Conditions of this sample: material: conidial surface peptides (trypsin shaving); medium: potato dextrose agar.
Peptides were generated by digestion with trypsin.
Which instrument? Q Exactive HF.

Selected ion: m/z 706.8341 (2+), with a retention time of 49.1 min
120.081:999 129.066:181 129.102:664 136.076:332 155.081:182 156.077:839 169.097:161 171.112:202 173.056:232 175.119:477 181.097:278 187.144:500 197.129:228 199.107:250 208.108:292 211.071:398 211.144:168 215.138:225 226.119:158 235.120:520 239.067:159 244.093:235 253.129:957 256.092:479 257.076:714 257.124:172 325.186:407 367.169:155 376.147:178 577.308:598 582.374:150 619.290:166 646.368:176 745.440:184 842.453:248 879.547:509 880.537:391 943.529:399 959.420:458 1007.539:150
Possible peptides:
* DGAGQM[Oxidation]FIPLNPH - confident
Formula: C62H93N17O19S
Theoretical neutral mass: 1411.6554 Da
Mass error: -1.3 ppm
Explained intensity: 36%
Bonds covered: 6 of 12
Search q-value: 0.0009
Order not fixed by the main ion series: D1-G2, G4-I8, P9-L10
Fragment matches:
* 120.081 = imm. F
* 253.129 = y2
* 156.077 = y1
* 577.308 = y5
* 235.120 = y2-H2O
* 325.186 = int. PLN
* 244.093 = b3
* 173.056 = b2
* 257.124 = int. AGQ
* 367.169 = y3